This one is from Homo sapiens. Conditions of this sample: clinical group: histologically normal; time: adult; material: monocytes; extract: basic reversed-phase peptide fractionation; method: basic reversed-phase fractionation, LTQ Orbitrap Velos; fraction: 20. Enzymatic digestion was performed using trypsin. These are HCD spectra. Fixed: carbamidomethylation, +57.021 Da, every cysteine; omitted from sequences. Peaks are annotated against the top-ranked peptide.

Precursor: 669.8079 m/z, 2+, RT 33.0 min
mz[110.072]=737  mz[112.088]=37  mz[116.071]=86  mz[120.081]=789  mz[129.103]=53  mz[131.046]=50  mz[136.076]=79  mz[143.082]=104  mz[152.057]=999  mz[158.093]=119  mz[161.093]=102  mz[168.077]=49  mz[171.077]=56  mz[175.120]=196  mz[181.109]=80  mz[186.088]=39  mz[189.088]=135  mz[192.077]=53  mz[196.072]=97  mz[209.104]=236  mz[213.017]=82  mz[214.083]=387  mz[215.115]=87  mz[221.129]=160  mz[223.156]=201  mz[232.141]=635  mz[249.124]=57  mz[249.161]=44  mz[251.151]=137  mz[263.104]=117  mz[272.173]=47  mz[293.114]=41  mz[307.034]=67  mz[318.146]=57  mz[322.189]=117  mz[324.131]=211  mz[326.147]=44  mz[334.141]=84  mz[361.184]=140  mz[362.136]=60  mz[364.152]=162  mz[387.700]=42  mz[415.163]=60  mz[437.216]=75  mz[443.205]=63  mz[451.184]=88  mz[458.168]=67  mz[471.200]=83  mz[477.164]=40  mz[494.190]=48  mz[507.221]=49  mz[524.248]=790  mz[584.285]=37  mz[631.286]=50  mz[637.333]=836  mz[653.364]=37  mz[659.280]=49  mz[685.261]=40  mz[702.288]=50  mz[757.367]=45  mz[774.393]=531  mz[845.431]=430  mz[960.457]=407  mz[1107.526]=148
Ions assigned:
* 175.12 = y1 +R
* 232.14 = y2 +G
* 361.18 = y3 +E
* 524.25 = y4 +Y
* 637.33 = y5 +I
* 774.39 = y6 +H
* 387.70 = y6(2+)
* 845.43 = y7 +A
* 960.46 = y8 +D
* 1107.53 = y9 +F
* 131.05 = b1 +[+43.0058]-S
* 494.19 = b4 +TFD
* 702.29 = b6 +AH
* 158.09 = y1-17
* 215.12 = y2-17
* 507.22 = y4-17
* 757.37 = y6-17
* 214.08 = b2-18
* 181.11 = internal AH-28
* 209.10 = internal AH
* 221.13 = internal TF-28
* 223.16 = internal HI-28
* 249.12 = internal TF
* 251.15 = internal HI
* 263.10 = internal FD
* 293.11 = internal YE
* 322.19 = internal AHI
* 324.13 = internal DAH
* 334.14 = internal FDA
* 364.15 = internal TFD
* 437.22 = internal DAHI
* 471.20 = internal FDAH
* 110.07 = Imm-H
* 112.09 = Imm-R-17
* 120.08 = Imm-F
* 136.08 = Imm-Y
Top hit: [+43.0058]-STFDAHIYEGR (prob. 99%)
PTMs: carbamylation on the N-terminus; Molecular formula: C58H83N17O20; Calculated mass: 1337.6000 Da; Cleavages seen: 10 of 10; Protein: Protein kinase C delta type (PRKCD, Q05655); Protein positions: 57-67; Measured neutral mass: 1337.601 Da; Order not fixed by the main ion series: none